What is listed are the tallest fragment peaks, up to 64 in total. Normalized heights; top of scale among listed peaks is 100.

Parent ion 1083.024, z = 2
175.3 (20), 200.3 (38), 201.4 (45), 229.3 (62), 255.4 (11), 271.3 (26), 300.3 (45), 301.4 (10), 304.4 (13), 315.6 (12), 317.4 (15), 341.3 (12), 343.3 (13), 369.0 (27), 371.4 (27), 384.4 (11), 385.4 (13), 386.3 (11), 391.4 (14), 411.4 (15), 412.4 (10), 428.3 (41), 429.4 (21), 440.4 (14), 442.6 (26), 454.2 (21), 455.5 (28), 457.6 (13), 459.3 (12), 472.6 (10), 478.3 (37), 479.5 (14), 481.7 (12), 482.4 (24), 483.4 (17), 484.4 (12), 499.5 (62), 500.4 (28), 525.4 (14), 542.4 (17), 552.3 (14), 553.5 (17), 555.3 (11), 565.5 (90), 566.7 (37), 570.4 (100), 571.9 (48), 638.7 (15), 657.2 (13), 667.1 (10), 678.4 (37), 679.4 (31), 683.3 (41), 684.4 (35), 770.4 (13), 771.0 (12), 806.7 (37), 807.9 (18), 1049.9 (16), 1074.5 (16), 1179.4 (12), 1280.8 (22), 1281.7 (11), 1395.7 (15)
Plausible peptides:
#1 DLAQAALSDTESGVQLSSSER selected as M+1: 90%
Mods: none; Molecular formula: C87H146N26O38; Bonds covered: 15 of 20; Taxon: Mus musculus; Neutral mass: 2164.033 Da (M+1 peak)
Peaks accounted for: 570.4 = b6, 565.5 = y5, 229.3 = b2, 499.5 = b5, 300.3 = b3, 201.4 = a2, 428.3 = b4, 683.3 = b7, 806.7 = y7, 678.4 = y6, 478.3 = y4, 500.4 = b5 iso1, 482.4 = b5-NH3, 175.3 = y1, 553.5 = b6-NH3, 542.4 = a6, 1049.9 = y10, 411.4 = b4-NH3, 525.4 = y10(2+), 391.4 = y3, 552.3 = b6-H2O, 770.4 = b8, 304.4 = y2

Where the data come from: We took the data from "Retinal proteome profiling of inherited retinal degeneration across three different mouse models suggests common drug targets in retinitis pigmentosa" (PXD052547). The sample was obtained from Mus musculus. Sample conditions: material: retina; genotype: RhoP23H/WT heterozygous; health: retinitis pigmentosa model (autosomal dominant). Protease for the digest: trypsin. Which instrument and fragmentation? Orbitrap Fusion Lumos and HCD. Fragment masses are of low resolution, good to about 0.5 m/z.